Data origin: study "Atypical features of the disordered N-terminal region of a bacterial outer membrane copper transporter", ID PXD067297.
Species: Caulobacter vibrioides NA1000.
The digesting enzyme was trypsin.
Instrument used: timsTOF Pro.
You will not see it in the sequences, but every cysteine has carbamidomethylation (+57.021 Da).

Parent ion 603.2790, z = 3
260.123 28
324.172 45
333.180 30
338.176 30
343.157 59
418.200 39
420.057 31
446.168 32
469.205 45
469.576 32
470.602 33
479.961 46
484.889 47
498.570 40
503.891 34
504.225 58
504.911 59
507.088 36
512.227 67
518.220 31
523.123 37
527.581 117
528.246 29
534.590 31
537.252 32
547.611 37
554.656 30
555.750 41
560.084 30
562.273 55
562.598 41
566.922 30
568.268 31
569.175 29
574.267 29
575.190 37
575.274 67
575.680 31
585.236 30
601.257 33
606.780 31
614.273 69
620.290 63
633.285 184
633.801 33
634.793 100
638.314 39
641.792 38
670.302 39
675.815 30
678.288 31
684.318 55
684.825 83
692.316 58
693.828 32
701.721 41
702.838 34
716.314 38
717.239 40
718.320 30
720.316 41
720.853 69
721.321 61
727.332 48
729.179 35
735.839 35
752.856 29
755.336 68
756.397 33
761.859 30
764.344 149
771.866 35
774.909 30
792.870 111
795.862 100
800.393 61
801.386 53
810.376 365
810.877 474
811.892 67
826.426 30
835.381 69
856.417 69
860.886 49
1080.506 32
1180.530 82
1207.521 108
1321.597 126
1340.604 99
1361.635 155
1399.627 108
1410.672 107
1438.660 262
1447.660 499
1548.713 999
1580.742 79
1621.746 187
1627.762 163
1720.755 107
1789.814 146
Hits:
- STATSSTTSQHHIMGVY [99%]
Modified residues: none; Formula: C75H118N22O28S; Precursor mass error: -3.0 ppm; Share of listed intensity explained: 39%; Precursor neutral mass: 1806.815 Da; Peptide ends: one end was not made by the enzyme; Order taken from the database: S5-Q10, H11-I13, V16-Y17
Fragment assignments: {"260.123": "b3", "338.176": "y3", "343.157": "b4-H2O", "469.205": "y4", "574.267": "y16^3", "670.302": "b13^2", "727.332": "b14-NH3^2", "735.839": "b14^2", "755.336": "b15-H2O^2", "764.344": "b15^2", "801.386": "y15-H2O^2", "810.376": "y15^2", "810.877": "y15^2 isotope", "856.417": "y7", "860.886": "y16^2", "1321.597": "b13-H2O", "1447.660": "y13", "1548.713": "y14"}